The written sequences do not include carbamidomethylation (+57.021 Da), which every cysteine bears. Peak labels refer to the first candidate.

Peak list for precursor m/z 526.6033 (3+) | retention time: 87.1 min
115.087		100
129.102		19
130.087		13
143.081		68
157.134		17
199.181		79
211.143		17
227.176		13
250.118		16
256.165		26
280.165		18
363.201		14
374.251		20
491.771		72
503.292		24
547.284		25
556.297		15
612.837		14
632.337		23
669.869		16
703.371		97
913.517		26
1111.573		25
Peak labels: 374.251 is y3 +ARK; 503.292 is y4 +E; 632.337 is y5 +E; 703.371 is y6 +A; 913.517 is y8 +PI; 143.081 is b2 +AA; 256.165 is b3 +L; 129.102 is y1-H2O; 130.087 is y1-NH3; 491.771 is y9-H3PO4^2; 1111.573 is y10-H3PO4; 556.297 is y10-H3PO4^2; 612.837 is y11-H3PO4^2; 115.087 is a2; 199.181 is internal LL-CO; 211.143 is internal PI; 227.176 is internal LL
Peptide call: AALLES(ph)PIAEEARK
ID confidence: 99%
Calculated monoisotopic mass: 1576.7862 Da | Intensity explained: 86% | Backbone bonds with an ion: 7 of 13 | Source protein: Reticulon-like protein (ret-1, G5EDI2) | Protein positions: 2826-2839 | Organism: Caenorhabditis elegans | Observed mass: 1576.788 Da | Peptide ends: one end was not made by the enzyme

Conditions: Origin (species): Caenorhabditis elegans. Sample details: material: whole animals, neuronal proteins labelled by TurboID; genotype: pan-neuronal pkc-1(A160E) gain of function; pan-neuronal TurboID; time: young adult; extract: streptavidin-enriched proteins, phosphopeptides. Peptides were generated by digestion with trypsin. Fragmentation was carried out by HCD, with Q Exactive HF as the instrument.